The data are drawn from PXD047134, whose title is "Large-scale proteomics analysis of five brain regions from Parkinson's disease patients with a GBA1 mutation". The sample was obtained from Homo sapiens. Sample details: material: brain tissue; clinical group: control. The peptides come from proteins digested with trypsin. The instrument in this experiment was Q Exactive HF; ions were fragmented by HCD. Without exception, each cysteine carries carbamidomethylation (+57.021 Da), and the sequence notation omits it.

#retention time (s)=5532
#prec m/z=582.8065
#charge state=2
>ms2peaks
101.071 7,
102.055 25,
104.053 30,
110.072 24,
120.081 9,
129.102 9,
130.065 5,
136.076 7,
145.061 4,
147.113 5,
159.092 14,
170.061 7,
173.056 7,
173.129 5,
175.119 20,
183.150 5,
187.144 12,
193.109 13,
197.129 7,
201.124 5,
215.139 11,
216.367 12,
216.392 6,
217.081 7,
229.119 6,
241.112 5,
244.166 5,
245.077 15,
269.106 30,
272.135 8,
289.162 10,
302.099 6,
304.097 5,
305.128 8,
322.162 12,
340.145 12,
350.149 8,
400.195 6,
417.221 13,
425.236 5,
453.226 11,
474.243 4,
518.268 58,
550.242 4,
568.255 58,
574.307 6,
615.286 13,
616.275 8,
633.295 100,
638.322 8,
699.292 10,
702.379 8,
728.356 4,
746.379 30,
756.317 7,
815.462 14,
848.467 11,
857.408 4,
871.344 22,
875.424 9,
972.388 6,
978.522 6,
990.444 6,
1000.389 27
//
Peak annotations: 147.113 (y1) | 244.166 (y2) | 702.379 (y7) | 815.462 (y8) | 978.522 (y9) | 350.149 (b2) | 129.102 (y1-H2O) | 101.071 (Imm-Q) | 136.076 (Imm-Y) | 159.092 (Imm-W)
Call: WYIQAATSPK
ID confidence: 90%
PTMs: none
Theoretical neutral mass: 1163.5975 Da
Precursor error: +0.8 ppm
Residues whose order the peaks leave open: Q4-S8